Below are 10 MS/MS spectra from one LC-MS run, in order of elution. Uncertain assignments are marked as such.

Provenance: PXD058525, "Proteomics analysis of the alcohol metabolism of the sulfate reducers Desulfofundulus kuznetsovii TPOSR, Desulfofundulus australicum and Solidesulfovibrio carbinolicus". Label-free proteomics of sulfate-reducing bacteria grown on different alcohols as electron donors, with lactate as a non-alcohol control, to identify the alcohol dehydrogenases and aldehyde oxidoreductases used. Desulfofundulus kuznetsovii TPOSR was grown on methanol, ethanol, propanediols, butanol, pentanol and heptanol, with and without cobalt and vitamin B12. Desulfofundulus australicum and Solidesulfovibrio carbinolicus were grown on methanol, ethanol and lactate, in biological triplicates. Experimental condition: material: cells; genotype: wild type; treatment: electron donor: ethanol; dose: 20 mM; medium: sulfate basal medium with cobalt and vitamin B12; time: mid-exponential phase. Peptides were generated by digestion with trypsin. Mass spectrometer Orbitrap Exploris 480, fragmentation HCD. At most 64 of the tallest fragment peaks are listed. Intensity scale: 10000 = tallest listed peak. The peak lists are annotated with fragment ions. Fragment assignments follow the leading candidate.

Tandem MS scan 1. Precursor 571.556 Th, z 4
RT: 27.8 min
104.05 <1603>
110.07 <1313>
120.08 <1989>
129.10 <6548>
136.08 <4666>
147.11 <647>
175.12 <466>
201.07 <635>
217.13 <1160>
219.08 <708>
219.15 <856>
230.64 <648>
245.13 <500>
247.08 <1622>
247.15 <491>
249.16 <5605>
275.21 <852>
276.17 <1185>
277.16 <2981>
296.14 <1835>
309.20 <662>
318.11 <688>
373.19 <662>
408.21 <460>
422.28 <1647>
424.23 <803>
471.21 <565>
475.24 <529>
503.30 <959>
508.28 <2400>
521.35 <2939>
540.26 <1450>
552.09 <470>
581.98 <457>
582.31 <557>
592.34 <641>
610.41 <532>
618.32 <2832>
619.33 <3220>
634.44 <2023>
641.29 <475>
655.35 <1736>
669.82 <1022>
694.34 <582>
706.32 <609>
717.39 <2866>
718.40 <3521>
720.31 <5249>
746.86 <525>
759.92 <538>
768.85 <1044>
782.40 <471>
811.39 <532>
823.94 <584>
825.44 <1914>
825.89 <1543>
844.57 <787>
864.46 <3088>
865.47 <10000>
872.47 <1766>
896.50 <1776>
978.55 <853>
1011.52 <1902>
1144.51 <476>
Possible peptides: no peptide assigned

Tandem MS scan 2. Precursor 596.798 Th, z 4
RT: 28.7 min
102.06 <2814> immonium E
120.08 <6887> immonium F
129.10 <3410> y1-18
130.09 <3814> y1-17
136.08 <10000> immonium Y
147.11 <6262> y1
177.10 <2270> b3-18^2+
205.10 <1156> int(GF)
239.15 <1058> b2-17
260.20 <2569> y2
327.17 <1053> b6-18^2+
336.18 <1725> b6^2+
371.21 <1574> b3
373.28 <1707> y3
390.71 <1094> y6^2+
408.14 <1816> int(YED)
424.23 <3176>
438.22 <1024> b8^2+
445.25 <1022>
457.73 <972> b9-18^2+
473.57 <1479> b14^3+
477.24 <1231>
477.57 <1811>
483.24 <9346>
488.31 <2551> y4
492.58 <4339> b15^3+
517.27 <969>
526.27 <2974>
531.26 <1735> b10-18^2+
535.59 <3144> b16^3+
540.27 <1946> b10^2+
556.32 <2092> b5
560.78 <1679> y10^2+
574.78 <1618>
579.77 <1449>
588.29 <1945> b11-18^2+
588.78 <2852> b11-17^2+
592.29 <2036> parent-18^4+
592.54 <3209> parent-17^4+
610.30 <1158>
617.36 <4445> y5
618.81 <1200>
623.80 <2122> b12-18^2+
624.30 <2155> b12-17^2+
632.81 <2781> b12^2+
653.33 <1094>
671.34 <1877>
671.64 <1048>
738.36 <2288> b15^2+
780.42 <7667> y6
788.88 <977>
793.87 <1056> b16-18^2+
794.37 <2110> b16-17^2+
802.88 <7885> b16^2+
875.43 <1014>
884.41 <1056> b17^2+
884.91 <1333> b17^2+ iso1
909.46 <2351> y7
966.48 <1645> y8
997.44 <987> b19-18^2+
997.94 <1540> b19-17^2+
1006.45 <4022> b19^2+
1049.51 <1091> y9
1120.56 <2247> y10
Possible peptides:
  VRDGKDGFGFNAAT(-18.01)GEYEDLIK [70%]
  VRDGKD(-18.01)GFGFNAATGEYEDLIK [10%]
The peaks do not settle the modification site.

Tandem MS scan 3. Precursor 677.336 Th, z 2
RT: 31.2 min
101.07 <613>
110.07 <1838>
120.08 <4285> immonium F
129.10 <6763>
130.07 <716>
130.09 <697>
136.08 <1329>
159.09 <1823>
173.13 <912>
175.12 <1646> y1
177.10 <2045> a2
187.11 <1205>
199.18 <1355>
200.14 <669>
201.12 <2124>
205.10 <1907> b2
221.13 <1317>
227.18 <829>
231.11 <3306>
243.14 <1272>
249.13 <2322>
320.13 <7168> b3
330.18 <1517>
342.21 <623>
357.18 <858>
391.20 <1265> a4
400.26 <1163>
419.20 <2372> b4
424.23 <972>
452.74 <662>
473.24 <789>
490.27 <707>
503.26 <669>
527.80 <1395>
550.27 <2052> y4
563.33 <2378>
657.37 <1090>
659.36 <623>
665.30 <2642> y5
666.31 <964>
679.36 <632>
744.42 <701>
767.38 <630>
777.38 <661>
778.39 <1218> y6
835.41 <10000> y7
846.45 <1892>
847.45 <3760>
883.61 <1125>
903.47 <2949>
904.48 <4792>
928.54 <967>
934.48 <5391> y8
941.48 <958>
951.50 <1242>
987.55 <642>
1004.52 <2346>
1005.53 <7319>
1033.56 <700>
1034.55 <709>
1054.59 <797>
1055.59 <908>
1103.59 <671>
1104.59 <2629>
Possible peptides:
  GFDVVGIDNNFR at M+1 [99%]
Calculated monoisotopic mass: 1351.6521 Da; Order not fixed by the main ion series: G1-F2, N9-F11

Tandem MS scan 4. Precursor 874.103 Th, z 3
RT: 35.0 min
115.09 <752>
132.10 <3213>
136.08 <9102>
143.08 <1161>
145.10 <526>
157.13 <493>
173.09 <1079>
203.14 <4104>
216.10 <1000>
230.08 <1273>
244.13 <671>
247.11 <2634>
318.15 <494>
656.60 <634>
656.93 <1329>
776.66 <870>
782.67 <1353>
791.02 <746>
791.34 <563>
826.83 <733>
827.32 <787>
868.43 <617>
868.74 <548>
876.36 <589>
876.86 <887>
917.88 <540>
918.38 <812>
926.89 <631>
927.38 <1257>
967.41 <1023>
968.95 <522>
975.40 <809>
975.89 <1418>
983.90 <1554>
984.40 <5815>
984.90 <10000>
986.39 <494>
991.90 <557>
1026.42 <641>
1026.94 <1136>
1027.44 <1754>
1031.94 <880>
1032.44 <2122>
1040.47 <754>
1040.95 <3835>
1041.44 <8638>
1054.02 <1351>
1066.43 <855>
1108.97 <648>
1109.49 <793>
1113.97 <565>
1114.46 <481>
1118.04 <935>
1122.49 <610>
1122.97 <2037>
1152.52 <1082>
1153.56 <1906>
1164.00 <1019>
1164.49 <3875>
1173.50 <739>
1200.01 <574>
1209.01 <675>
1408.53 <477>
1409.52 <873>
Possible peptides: no reliable match

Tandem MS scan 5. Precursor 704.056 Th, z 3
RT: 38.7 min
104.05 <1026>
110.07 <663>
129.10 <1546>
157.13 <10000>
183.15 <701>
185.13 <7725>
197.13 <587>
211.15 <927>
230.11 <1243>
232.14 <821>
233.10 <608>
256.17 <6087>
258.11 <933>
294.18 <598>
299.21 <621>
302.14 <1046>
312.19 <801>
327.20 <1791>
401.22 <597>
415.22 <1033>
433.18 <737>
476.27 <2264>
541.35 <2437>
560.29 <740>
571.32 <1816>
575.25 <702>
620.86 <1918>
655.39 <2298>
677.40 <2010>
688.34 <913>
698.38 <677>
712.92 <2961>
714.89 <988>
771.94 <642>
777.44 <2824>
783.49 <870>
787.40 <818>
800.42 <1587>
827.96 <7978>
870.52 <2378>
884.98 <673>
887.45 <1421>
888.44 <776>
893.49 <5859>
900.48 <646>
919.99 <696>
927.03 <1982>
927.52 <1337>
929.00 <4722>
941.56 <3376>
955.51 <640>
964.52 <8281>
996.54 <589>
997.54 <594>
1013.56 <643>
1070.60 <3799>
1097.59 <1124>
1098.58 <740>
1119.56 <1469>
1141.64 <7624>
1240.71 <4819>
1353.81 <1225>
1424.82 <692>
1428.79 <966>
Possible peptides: none found

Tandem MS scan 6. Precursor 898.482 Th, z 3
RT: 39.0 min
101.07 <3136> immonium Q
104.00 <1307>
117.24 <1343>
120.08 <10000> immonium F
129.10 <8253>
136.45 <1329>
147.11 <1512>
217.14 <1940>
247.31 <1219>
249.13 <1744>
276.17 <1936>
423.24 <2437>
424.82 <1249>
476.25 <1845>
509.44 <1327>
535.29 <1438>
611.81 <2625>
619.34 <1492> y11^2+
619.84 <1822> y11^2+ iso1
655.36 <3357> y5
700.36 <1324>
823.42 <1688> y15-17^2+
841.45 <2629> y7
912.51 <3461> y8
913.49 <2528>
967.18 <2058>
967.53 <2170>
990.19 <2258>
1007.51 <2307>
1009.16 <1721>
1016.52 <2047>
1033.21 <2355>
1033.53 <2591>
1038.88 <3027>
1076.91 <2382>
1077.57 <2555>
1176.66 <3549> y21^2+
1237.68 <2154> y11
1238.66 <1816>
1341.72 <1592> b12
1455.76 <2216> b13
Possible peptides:
  DPQPLTLHQTPINPEVASVYGFLR at M+1 [85%]
Calculated monoisotopic mass: 2691.4021 Da; Order not fixed by the main ion series: D1-Q3, P4-I12, P14-V16, S18-V19, Y20-R24

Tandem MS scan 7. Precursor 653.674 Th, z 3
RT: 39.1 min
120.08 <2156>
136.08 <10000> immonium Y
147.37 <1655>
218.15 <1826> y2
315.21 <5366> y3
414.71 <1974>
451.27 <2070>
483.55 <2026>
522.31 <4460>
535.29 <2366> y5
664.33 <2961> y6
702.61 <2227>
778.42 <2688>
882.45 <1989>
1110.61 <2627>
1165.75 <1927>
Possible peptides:
  VYDLAQSAGYLLEGYPAK at M+1 [60%]

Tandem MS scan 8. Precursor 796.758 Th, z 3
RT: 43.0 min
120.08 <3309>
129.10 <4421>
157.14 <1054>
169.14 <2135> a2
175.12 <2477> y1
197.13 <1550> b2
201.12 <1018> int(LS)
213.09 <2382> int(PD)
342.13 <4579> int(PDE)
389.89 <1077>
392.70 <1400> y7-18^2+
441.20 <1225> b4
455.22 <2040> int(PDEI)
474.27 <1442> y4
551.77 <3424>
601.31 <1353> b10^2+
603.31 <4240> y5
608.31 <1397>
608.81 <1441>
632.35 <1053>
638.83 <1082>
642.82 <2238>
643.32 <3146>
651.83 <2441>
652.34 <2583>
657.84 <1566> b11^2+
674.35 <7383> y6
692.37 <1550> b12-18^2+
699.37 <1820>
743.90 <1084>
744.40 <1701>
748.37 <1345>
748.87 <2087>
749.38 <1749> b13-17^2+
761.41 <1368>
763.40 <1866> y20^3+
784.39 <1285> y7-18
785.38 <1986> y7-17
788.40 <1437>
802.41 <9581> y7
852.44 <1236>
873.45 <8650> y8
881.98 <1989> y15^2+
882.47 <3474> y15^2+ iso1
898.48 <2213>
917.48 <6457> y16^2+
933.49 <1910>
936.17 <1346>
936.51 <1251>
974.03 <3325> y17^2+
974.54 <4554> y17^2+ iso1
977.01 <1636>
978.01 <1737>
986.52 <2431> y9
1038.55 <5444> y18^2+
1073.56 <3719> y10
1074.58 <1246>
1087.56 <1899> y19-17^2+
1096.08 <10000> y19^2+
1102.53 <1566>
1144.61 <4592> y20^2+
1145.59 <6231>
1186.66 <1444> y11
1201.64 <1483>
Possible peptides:
  VPDEIAYRWALSLAQAEEVAR at M+1 [99%]
Calculated monoisotopic mass: 2386.2281 Da; Order not fixed by the main ion series: Y7-A10, E18-A20

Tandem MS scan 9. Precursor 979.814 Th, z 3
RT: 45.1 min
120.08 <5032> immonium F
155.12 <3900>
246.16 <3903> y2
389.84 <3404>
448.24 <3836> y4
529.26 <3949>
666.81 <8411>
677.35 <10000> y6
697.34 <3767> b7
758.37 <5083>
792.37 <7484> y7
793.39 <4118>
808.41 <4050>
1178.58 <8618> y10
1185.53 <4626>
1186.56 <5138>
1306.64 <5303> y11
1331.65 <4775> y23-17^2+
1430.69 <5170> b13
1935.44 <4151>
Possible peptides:
  DAAPARDPFENFVTVQSLWDTQMAAR at M+1 [70%]
  DAAPARDPFEN(+0.98)FVTVQSLWDTQMAAR [20%]
A deamidated peptide is hard to tell from a heavier isotope of the unmodified one.

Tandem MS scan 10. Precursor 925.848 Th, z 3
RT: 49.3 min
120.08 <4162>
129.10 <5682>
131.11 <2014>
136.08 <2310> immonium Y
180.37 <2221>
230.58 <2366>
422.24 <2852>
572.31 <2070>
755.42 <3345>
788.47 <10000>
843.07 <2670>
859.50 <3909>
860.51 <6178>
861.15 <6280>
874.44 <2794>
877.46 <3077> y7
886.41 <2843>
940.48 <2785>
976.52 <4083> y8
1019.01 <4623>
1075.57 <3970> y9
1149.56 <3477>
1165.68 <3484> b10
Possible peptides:
  LRQPVVVEMLKDAGYVVLVEEMTR at M+1 [60%]